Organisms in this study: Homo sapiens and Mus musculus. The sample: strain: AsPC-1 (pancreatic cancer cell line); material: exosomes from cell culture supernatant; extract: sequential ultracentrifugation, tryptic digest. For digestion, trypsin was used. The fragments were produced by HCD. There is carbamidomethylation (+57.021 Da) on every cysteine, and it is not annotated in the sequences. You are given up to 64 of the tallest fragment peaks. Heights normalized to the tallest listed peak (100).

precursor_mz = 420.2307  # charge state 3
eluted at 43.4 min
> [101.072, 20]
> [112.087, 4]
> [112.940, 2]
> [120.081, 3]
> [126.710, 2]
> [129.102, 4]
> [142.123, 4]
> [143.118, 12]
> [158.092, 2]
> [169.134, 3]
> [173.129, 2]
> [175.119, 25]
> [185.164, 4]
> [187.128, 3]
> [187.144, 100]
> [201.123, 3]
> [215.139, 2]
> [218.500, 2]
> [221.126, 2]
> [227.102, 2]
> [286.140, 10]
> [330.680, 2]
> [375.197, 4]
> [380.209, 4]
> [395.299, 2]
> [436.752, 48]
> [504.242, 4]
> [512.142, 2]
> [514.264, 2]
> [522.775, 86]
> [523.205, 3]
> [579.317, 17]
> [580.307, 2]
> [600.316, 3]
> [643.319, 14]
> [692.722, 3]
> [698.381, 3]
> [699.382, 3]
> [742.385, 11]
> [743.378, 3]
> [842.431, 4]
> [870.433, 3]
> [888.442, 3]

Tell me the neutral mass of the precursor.
1257.670 Da, which is the difference m/z − 1.00728 multiplied by 3.

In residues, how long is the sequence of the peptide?
Peptide length = 11 residues.

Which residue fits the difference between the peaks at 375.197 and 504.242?
The peaks are 129.045 apart, matching glutamate (E) with residue mass 129.043.

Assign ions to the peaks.
175.119  y1 +R
375.197  y3 +AE
504.242  y4 +E
380.209  y6^2 +VR
436.752  y7^2 +L
522.775  y9^2 +GD
579.317  y10^2 +L
215.139  b2 +TL
158.092  y1-NH3
643.319  y5-NH3
742.385  y6-NH3
514.264  y9-NH3^2
187.144  a2
286.140  int. LGD
112.087  immonium R-NH3

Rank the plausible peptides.
TLGDLVREAER
Match probability: 0.99
Alternative assignments: nothing close